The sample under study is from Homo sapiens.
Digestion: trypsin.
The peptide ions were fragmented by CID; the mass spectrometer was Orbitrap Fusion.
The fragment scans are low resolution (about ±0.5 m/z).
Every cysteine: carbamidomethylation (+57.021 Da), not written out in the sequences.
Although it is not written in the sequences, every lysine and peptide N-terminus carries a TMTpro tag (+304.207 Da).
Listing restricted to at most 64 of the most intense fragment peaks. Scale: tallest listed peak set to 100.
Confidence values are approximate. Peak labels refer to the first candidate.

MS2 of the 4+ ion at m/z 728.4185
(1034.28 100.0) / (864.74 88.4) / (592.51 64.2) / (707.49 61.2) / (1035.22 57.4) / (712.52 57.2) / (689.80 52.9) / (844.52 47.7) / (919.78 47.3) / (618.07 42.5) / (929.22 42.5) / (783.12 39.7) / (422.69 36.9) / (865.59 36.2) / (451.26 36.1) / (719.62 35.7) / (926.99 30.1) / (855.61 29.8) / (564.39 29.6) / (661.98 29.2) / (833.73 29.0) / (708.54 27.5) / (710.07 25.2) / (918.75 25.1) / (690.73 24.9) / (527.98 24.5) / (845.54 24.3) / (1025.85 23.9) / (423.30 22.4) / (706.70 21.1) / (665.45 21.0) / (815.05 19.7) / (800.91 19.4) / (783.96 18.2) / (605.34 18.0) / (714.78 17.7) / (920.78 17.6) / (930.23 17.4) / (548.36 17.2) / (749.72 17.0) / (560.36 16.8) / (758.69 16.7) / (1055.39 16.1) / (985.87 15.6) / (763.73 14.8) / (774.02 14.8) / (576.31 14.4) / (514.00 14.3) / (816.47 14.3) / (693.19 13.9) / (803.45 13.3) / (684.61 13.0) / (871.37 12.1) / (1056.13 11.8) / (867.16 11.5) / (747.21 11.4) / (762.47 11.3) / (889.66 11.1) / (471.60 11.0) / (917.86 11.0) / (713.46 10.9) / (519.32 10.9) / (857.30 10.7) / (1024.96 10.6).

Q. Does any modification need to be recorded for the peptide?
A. No, none to report.

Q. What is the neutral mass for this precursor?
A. The calculation (m/z − 1.00728) × 4 returns 2909.645 Da.

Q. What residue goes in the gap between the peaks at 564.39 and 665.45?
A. It works out to 101.06, which fits threonine (T) (residue mass 101.05).

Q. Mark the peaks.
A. 451.26 -> y1 +K, 564.39 -> y2 +L, 665.45 -> y3 +T, 710.07 -> y10++, 864.74 -> y13++ +PVL, 929.22 -> y14++ +E, 985.87 -> y15++ +I, 1034.28 -> y16++ +P, 560.36 -> b3 +ALA, 707.49 -> b4 +F, 844.52 -> b5 +H, 422.69 -> b5++, 527.98 -> b7++ +PI, 592.51 -> b8++ +E, 747.21 -> b11++ +PVL, 803.45 -> b12++ +I, 889.66 -> b14++ +TA, 1055.39 -> b17++ +SED, 783.12 -> b19+++ +HT, 816.47 -> y12++ or a5, 708.54 -> b4 isotope, 845.54 -> b5 isotope

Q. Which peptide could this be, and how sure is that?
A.
  ALAFHPIEPVLITASEDHTLK, 0.99

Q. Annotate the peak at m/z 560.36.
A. m/z 560.36 = b3; the first 3 residues (ALA), charge 1+.

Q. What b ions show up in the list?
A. b3, b4, b5, b7, b8, b11, b12, b14, b17 and b19.

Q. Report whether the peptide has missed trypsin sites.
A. None were missed.